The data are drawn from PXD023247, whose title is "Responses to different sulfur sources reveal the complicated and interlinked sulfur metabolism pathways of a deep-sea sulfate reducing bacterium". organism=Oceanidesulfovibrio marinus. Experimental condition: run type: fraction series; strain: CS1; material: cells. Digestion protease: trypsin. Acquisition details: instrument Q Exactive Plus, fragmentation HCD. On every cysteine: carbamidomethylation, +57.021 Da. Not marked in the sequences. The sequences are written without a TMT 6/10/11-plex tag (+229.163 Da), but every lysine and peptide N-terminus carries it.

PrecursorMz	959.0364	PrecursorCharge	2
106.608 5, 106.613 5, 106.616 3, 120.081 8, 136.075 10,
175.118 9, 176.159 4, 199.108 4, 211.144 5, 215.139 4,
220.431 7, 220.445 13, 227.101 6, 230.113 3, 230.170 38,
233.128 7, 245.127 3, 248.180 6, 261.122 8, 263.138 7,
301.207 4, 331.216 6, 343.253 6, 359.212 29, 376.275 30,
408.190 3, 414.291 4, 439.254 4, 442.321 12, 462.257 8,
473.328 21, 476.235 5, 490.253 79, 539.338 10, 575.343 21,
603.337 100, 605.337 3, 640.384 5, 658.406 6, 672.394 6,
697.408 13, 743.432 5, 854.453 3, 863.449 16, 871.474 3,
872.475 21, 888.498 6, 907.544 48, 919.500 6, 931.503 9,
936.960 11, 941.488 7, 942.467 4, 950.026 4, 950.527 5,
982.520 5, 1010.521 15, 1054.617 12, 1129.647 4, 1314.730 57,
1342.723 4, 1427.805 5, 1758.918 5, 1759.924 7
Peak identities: 376.275 is y1+ +K, 539.338 is y2+ +Y, 640.384 is y3+ +T, 697.408 is y4+ +G, 907.544 is y6+ +PL, 1054.617 is y7+ +F, 1314.730 is y9+ +PY, 1427.805 is y10+ +I, 359.212 is b1+ +E, 490.253 is b2+ +M, 603.337 is b3+ +I, 863.449 is b5+ +PY, 1010.521 is b6+ +F, 331.216 is a1+, 462.257 is a2+, 575.343 is a3+, 982.520 is a6+, 950.026 is p-H2O++, 950.527 is p-NH3++, 211.144 is internal IP, 233.128 is internal PY-CO, 245.127 is internal FP, 261.122 is internal PY, 408.190 is internal PYF, 120.081 is imm. F, 136.075 is imm. Y, 230.170 is intact tag
Best candidate: EMIPYFPLGTYK
Confidence: 99%
PTMs: only the fixed ones; Calculated monoisotopic mass: 1916.0523 Da; Matched intensity: 69%; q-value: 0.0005; Taxon: Oceanidesulfovibrio marinus; Residues the ladder does not order: P4-Y5, P7-L8